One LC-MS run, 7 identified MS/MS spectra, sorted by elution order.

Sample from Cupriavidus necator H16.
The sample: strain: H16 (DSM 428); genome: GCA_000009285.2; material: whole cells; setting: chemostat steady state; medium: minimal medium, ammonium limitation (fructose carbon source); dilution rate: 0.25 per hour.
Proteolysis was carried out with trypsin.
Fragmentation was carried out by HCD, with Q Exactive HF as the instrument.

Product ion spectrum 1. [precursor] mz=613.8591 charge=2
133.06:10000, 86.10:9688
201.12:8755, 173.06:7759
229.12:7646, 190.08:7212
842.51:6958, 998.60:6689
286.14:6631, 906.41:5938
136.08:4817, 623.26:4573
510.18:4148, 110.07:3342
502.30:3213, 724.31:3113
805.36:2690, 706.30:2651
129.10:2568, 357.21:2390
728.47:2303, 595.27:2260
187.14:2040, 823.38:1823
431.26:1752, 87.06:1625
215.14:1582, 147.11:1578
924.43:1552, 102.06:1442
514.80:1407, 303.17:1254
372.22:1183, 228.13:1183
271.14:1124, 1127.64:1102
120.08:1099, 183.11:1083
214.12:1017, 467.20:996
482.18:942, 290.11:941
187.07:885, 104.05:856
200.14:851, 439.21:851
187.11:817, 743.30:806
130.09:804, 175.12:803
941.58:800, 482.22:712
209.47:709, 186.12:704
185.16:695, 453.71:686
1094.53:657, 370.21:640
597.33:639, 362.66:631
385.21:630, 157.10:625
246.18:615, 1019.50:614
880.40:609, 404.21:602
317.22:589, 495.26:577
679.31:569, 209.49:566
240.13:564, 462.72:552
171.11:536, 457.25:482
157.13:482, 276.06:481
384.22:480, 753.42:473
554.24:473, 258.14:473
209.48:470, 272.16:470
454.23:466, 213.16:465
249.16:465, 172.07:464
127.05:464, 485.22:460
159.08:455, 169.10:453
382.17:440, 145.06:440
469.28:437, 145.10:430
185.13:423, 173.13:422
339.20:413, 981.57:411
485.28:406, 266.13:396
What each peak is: 147.11 is y1, 246.18 is y2, 317.22 is y3, 431.26 is y4, 502.30 is y5, 728.47 is y7, 842.51 is y8, 941.58 is y9, 998.60 is y10, 1127.64 is y11, 229.12 is b2, 286.14 is b3, 385.21 is b4, 129.10 is y1-H2O, 130.09 is y1-NH3, 485.28 is y5-NH3, 981.57 is y10-NH3, 482.22 is b5-NH3, 201.12 is a2, 258.14 is a3, 357.21 is a4, 271.14 is internal GVN, 370.21 is internal LANA, 384.22 is internal GVNI, 86.10 is L/I immonium, 87.06 is N immonium, 102.06 is E immonium
Proposed sequence: VEGVNILANAVK
Est. probability: 99%
Formula: C54H95N15O17 | Calculated monoisotopic mass: 1225.7030 Da | Share of listed intensity explained: 41% | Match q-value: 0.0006 | Taxon: Cupriavidus necator

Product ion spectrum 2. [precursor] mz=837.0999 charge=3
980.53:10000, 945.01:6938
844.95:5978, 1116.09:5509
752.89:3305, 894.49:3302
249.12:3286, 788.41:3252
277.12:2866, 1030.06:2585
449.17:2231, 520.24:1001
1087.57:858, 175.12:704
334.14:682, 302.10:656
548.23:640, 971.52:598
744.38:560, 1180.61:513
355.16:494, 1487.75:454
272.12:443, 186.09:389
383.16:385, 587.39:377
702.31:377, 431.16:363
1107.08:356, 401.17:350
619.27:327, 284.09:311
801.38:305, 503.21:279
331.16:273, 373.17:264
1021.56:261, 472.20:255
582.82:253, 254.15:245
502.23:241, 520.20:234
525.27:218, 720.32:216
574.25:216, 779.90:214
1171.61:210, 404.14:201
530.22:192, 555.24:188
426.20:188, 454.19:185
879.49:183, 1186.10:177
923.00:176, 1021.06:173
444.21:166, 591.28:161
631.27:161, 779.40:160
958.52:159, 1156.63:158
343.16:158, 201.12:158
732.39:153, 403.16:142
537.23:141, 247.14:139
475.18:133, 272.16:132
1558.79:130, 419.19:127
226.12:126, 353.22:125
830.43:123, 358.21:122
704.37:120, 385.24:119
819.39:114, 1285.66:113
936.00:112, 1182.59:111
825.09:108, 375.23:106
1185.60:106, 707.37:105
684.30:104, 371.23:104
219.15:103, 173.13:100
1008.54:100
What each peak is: 175.12 is y1, 375.23 is y3, 587.39 is y5, 879.49 is y7, 1008.54 is y8, 582.82 is y9++, 704.37 is y12++, 752.89 is y13++, 788.41 is y14++, 844.95 is y15++, 894.49 is y16++, 945.01 is y17++, 980.53 is y18++, 1030.06 is y19++, 1087.57 is y20++, 1116.09 is y21++, 1180.61 is y22++, 277.12 is b2, 334.14 is b3, 449.17 is b4, 548.23 is b5, 619.27 is b6, 720.32 is b7, 819.39 is b8, 358.21 is y3-NH3, 1487.75 is y13-NH3, 744.38 is y13-NH3++, 1558.79 is y14-NH3, 779.40 is y14-H2O++, 779.90 is y14-NH3++, 936.00 is y17-H2O++, 971.52 is y18-H2O++, 1021.06 is y19-H2O++, 1107.08 is y21-H2O++, 1171.61 is y22-H2O++, 431.16 is b4-H2O, 530.22 is b5-H2O, 702.31 is b7-H2O, 801.38 is b8-H2O, 249.12 is a2, 520.24 is a5, 591.28 is a6, 830.43 is parent-H2O+++, 173.13 is internal TV-CO, 201.12 is internal TV, 226.12 is internal APG, 254.15 is internal VAT-H2O, 272.12 is internal GDV, 272.16 is internal VAT, 284.09 is internal EGD-H2O, 302.10 is internal EGD, 343.16 is internal GDVA, 371.23 is internal VATV, 385.24 is internal ATVL, 401.17 is internal EGDV, 1021.56 is y19-H2O++ M+1
Proposed sequence: FEGDVATVLAPGGEREYEVITVR via the M+2 peak
Est. probability: 99%
Formula: C111H175N29O37 | Calculated monoisotopic mass: 2506.2704 Da | Share of listed intensity explained: 90% | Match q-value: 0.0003 | Taxon: Cupriavidus necator

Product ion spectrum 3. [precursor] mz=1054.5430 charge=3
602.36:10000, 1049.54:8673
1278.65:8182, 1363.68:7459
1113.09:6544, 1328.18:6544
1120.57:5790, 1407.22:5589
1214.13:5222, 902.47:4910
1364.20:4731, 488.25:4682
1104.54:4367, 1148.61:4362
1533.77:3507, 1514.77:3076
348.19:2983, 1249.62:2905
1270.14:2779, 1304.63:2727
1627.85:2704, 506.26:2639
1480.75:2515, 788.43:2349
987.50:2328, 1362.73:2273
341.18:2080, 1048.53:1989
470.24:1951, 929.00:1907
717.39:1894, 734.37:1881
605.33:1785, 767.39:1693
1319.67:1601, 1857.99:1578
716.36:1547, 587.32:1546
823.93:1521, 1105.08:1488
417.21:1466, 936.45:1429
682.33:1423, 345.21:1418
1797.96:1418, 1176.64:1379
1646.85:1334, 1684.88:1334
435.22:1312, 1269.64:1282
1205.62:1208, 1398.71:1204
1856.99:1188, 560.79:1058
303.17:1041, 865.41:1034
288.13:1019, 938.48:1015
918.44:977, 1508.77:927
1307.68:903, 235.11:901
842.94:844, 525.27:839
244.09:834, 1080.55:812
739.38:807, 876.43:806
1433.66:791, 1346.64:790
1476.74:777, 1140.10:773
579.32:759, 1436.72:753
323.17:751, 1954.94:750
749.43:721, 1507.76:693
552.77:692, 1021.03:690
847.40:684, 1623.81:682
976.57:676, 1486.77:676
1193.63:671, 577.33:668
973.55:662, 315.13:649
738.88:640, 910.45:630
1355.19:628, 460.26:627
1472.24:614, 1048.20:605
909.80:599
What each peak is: 345.21 is y3, 602.36 is y5, 717.39 is y6, 788.43 is y7, 902.47 is y8, 1049.54 is y9, 525.27 is y9++, 1120.57 is y10, 560.79 is y10++, 1249.62 is y11, 682.33 is y12++, 1476.74 is y13, 738.88 is y13++, 1533.77 is y14, 767.39 is y14++, 1646.85 is y15, 823.93 is y15++, 1856.99 is y17, 929.00 is y17++, 1113.09 is y20++, 1148.61 is y21++, 1214.13 is y22++, 1278.65 is y23++, 1328.18 is y24++, 1407.22 is y26++, 938.48 is y26+++, 1480.75 is y27++, 987.50 is y27+++, 348.19 is b3, 435.22 is b4, 506.26 is b5, 605.33 is b6, 734.37 is b7, 865.41 is b8, 936.45 is b9, 1304.63 is b12, 1514.77 is b14, 1627.85 is b15, 1684.88 is b16, 842.94 is b16++, 1797.96 is b17, 1021.03 is b19++, 1507.76 is b28++, 1346.64 is y12-NH3, 1140.10 is y21-NH3++, 1205.62 is y22-NH3++, 1269.64 is y23-H2O++, 1270.14 is y23-NH3++, 1319.67 is y24-NH3++, 1355.19 is y25-NH3++, 1398.71 is y26-NH3++, 1472.24 is y27-NH3++, 417.21 is b4-H2O, 488.25 is b5-H2O, 587.32 is b6-H2O, 716.36 is b7-H2O, 847.40 is b8-H2O, 918.44 is b9-H2O, 577.33 is a6, 1486.77 is a14, 1048.20 is parent-H2O+++, 1048.53 is parent-NH3+++, 235.11 is internal FS, 244.09 is internal NE, 315.13 is internal NEA, 579.32 is internal PRDPI, 739.38 is y13++ M+1, 1857.99 is y17 M+1
Proposed sequence: SLFSAVEMAPRDPILGLNEAFNADTRPTK via the M+1 peak
Est. probability: 99%
Formula: C139H222N38O44S | Calculated monoisotopic mass: 3159.6023 Da | Share of listed intensity explained: 79% | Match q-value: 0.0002 | Taxon: Cupriavidus necator

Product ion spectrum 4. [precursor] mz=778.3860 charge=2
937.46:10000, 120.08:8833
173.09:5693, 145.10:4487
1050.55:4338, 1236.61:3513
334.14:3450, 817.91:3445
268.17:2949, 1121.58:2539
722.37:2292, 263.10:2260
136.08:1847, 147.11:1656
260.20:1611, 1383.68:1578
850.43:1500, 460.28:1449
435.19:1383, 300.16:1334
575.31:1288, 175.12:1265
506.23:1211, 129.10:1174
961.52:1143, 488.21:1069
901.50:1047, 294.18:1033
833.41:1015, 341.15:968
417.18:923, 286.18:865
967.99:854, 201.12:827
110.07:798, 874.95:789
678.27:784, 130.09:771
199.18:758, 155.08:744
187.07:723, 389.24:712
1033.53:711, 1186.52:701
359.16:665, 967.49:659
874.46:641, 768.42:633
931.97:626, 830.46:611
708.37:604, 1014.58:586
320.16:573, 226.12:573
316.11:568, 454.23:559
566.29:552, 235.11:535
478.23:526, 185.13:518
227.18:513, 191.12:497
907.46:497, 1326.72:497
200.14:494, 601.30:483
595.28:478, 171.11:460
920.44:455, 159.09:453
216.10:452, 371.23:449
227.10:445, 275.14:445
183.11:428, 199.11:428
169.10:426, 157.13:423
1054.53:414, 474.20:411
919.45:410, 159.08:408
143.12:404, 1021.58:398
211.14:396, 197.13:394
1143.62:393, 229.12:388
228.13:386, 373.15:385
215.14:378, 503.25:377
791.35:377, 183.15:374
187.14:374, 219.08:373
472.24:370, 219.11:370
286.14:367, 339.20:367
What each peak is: 147.11 is y1, 260.20 is y2, 389.24 is y3, 460.28 is y4, 575.31 is y5, 722.37 is y6, 850.43 is y7, 937.46 is y8, 1050.55 is y9, 1121.58 is y10, 1236.61 is y11, 1383.68 is y12, 173.09 is b2, 320.16 is b3, 435.19 is b4, 506.23 is b5, 129.10 is y1-H2O, 130.09 is y1-NH3, 371.23 is y3-H2O, 833.41 is y7-NH3, 919.45 is y8-H2O, 920.44 is y8-NH3, 1033.53 is y9-NH3, 155.08 is b2-H2O, 417.18 is b4-H2O, 488.21 is b5-H2O, 601.30 is b6-H2O, 145.10 is a2, 478.23 is a5, 157.13 is internal AL-CO, 159.08 is internal N[Deamidated]A-CO, 183.11 is internal LS-H2O, 185.13 is internal AL, 187.07 is internal N[Deamidated]A, 191.12 is internal AF-CO, 201.12 is internal LS, 216.10 is internal SQ, 219.11 is internal AF, 235.11 is internal FN[Deamidated]-CO, 263.10 is internal FN[Deamidated], 300.16 is internal N[Deamidated]AL, 316.11 is internal DAE, 334.14 is internal AFN[Deamidated], 120.08 is F immonium
Proposed sequence: TAFN[Deamidated]ALSQFDAELK
Est. probability: 99%
Formula: C70H106N16O24 | Calculated monoisotopic mass: 1554.7566 Da | Share of listed intensity explained: 66% | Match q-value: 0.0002 | Taxon: Cupriavidus necator

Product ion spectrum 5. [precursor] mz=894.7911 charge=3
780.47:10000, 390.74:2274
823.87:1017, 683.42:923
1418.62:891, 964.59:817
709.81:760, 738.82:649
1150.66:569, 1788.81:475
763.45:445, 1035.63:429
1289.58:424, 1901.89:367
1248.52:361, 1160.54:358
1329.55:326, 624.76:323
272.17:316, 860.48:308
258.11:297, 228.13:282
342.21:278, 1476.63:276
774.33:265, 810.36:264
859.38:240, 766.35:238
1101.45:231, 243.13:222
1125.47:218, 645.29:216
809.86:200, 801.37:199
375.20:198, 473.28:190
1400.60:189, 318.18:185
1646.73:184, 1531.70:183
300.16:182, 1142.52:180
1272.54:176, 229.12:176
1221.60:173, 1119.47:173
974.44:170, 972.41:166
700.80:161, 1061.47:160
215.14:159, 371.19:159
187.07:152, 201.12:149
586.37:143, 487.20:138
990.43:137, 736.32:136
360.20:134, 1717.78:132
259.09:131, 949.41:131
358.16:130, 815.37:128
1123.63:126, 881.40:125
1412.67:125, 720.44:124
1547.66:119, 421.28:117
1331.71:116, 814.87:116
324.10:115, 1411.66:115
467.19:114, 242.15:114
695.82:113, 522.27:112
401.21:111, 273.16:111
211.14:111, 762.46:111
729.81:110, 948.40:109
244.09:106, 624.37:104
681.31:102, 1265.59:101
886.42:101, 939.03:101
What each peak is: 360.20 is y3, 473.28 is y4, 586.37 is y5, 683.42 is y6, 342.21 is y6++, 780.47 is y7, 390.74 is y7++, 964.59 is y9, 1035.63 is y10, 1150.66 is y11, 318.18 is b3, 375.20 is b4, 522.27 is b5, 974.44 is b9, 1061.47 is b10, 1160.54 is b11, 1289.58 is b12, 645.29 is b12++, 1418.62 is b13, 709.81 is b13++, 1531.70 is b14, 1646.73 is b15, 823.87 is b15++, 1717.78 is b16, 859.38 is b16++, 1788.81 is b17, 1901.89 is b18, 763.45 is y7-NH3, 1142.52 is b11-H2O, 1400.60 is b13-H2O, 700.80 is b13-H2O++, 814.87 is b15-H2O++, 187.07 is internal DA, 201.12 is internal VE-CO, 211.14 is internal LP, 215.14 is internal EI-CO, 229.12 is internal VE, 243.13 is internal EI, 258.11 is internal DAA, 259.09 is internal EE, 300.16 is internal IDA, 358.16 is internal VEE, 371.19 is internal IDAA, 421.28 is internal LPPL, 467.19 is internal FGFD, 487.20 is internal EEID, 815.37 is b15-H2O++ M+1
Proposed sequence: AVFGFDEAHSVEEIDAALPPLLANR via the M+1 peak
Est. probability: 99%
Formula: C121H185N31O38 | Calculated monoisotopic mass: 2680.3497 Da | Share of listed intensity explained: 76% | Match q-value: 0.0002 | Taxon: Cupriavidus necator

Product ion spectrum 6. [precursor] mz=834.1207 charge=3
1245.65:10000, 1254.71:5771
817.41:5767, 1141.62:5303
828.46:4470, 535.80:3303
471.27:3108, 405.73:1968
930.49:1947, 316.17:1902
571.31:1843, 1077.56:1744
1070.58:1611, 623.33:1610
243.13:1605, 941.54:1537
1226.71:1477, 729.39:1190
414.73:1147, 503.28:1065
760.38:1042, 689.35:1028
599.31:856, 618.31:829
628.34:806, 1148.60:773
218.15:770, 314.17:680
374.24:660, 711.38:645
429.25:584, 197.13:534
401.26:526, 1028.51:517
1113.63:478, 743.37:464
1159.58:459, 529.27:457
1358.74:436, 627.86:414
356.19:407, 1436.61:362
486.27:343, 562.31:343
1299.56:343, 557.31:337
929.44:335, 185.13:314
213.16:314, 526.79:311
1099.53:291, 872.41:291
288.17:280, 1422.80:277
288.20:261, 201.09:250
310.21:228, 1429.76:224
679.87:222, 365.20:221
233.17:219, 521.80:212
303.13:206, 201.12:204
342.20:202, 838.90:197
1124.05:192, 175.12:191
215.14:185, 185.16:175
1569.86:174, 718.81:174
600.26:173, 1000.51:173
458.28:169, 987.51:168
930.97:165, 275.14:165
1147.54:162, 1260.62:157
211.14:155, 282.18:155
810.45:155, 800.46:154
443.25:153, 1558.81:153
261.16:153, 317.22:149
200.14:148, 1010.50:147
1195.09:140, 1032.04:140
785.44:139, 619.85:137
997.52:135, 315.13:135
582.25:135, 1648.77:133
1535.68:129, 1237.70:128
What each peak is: 218.15 is y2, 317.22 is y3, 374.24 is y4, 503.28 is y5, 618.31 is y6, 689.35 is y7, 760.38 is y8, 817.41 is y9, 930.49 is y10, 1077.56 is y11, 1148.60 is y12, 1245.65 is y13, 623.33 is y13++, 1358.74 is y14, 679.87 is y14++, 1429.76 is y15, 1558.81 is y16, 529.27 is b5, 628.34 is b6, 729.39 is b7, 365.20 is b7++, 828.46 is b8, 414.73 is b8++, 941.54 is b9, 471.27 is b9++, 1070.58 is b10, 535.80 is b10++, 1141.62 is b11, 571.31 is b11++, 1254.71 is b12, 627.86 is b12++, 1422.80 is b14, 1569.86 is b15, 785.44 is b15++, 200.14 is y2-H2O, 201.12 is y2-NH3, 711.38 is b7-H2O, 356.19 is b7-H2O++, 810.45 is b8-H2O, 405.73 is b8-H2O++, 526.79 is b10-H2O++, 562.31 is b11-H2O++, 800.46 is a8, 1113.63 is a11, 1226.71 is a12, 185.13 is internal AL, 185.16 is internal VL-CO, 201.09 is internal EA, 211.14 is internal LP, 213.16 is internal VL, 215.14 is internal LE-CO, 233.17 is internal FL-CO, 243.13 is internal LE, 261.16 is internal FL, 282.18 is internal ALP, 314.17 is internal LEA, 315.13 is internal GAAD, 316.17 is internal PAF, 342.20 is internal VLE, 429.25 is internal LPAF, 443.25 is internal TVLE, 486.27 is internal PAFLG, 557.31 is internal PAFLGA
Proposed sequence: RLGSDVTVLEALPAFLGAADEGVAK via the M+1 peak
Est. probability: 99%
Formula: C111H183N29O36 | Calculated monoisotopic mass: 2498.3381 Da | Share of listed intensity explained: 89% | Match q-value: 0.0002 | Taxon: Cupriavidus necator

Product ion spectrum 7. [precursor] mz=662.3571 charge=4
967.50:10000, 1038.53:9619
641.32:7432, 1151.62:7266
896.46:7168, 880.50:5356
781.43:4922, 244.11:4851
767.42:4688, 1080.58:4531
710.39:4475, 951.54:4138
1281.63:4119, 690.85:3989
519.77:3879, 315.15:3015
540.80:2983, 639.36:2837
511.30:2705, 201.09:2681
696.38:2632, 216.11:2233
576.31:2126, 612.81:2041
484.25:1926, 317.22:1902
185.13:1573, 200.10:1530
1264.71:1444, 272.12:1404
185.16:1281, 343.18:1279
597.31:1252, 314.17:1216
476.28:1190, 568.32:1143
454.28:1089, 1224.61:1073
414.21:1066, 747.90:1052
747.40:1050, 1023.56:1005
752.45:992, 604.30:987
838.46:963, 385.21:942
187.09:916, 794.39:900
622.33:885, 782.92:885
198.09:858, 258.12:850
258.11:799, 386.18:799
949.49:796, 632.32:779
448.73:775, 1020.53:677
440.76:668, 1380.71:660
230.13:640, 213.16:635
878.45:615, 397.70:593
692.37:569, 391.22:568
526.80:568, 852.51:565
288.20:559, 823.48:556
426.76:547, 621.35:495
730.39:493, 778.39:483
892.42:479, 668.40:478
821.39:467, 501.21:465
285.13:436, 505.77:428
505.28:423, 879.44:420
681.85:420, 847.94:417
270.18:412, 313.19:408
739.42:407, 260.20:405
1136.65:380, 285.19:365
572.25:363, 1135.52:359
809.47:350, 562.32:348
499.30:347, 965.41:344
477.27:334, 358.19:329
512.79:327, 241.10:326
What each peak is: 260.20 is y2, 317.22 is y3, 454.28 is y4, 511.30 is y5, 639.36 is y6, 710.39 is y7, 781.43 is y8, 391.22 is y8++, 896.46 is y9, 448.73 is y9++, 967.50 is y10, 484.25 is y10++, 1038.53 is y11, 519.77 is y11++, 1224.61 is y12, 612.81 is y12++, 1281.63 is y13, 641.32 is y13++, 1380.71 is y14, 690.85 is y14++, 747.40 is y15++, 782.92 is y16++, 200.10 is b3, 313.19 is b4, 597.31 is b6, 696.38 is b7, 767.42 is b8, 880.50 is b9, 440.76 is b9++, 951.54 is b10, 476.28 is b10++, 1080.58 is b11, 540.80 is b11++, 1151.62 is b12, 576.31 is b12++, 1264.71 is b13, 622.33 is y6-NH3, 878.45 is y9-H2O, 879.44 is y9-NH3, 949.49 is y10-H2O, 1020.53 is y11-H2O, 604.30 is y12-NH3++, 632.32 is y13-H2O++, 681.85 is y14-H2O++, 285.19 is a4, 739.42 is a8, 852.51 is a9, 185.13 is internal AL, 185.16 is internal LV-CO, 201.09 is internal AE, 213.16 is internal LV, 216.11 is internal GW-CO, 230.13 is internal WA-CO, 244.11 is internal GW, 258.11 is internal AAD, 258.12 is internal WA, 270.18 is internal LVG, 272.12 is internal AEA, 285.13 is internal FH, 314.17 is internal LAE, 315.15 is internal GWA, 343.18 is internal VGW, 385.21 is internal ALAE, 386.18 is internal GWAA, 414.21 is internal VGWA, 747.90 is y15++ M+1
Proposed sequence: GAALFHVALAEALVGWAADAAQGHGLK via the M+2 peak
Est. probability: 99%
Formula: C121H186N34O33 | Calculated monoisotopic mass: 2643.3922 Da | Share of listed intensity explained: 89% | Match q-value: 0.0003 | Taxon: Cupriavidus necator